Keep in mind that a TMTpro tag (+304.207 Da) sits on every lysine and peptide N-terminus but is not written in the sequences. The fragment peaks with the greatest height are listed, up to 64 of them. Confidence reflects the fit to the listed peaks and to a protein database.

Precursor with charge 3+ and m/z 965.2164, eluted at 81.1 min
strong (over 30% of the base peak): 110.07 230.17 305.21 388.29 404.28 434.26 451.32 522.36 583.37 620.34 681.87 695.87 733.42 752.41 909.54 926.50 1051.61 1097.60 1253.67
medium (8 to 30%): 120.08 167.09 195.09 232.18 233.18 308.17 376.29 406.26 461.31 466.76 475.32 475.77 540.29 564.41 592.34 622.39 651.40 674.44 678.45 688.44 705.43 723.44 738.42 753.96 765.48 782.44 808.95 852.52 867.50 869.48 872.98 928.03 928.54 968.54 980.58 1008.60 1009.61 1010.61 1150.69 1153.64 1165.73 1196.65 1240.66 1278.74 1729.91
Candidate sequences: {"EWIKPIMFSGGIGSMEAK": 0.99}
Modifications: only the fixed ones
Formula: C114[13C]21H216N24[15N]6O34S2
Calculated mass: 2892.6063 Da
Share of listed intensity explained: 36%
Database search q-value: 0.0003
Protein's organism: Mus musculus
Stretches of unproven order: P5-I6, S9-G11
Fragment assignments: imm. F = 120.08; tag ion = 305.21; a1 = 406.26; b1 = 434.26; y1 = 451.32; y2 = 522.36; y8-NH3++ = 540.29; b4++ = 583.37; a2 = 592.34; b2 = 620.34; y3 = 651.40; b6++ = 688.44; a3 = 705.43; b3 = 733.42; b7++ = 753.96; y4 = 782.44; y5 = 869.48; y6 = 926.50; b11++ = 928.03; b11++ 13C = 928.54; b4 = 1165.73; y10 = 1240.66
Another precursor seems to contribute: VAFTGSTEVGHLIQVAAGSSNLK, charge 3, m/z 965.55; its peaks: b2 = 475.32; y2 = 564.41; b3 = 622.39; y3 = 678.45; b4 = 723.44; y4 = 765.48; y6 = 909.54; b7 = 968.54; y8 = 1051.61; b9 = 1196.65; b10 = 1253.67; y10 = 1278.74

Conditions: The sample under study is from Mus musculus. Sample conditions: run type: fraction series; material: liver; fraction: 22. Digestion: trypsin. Instrument used: Orbitrap Exploris 480. Fragmentation used: HCD.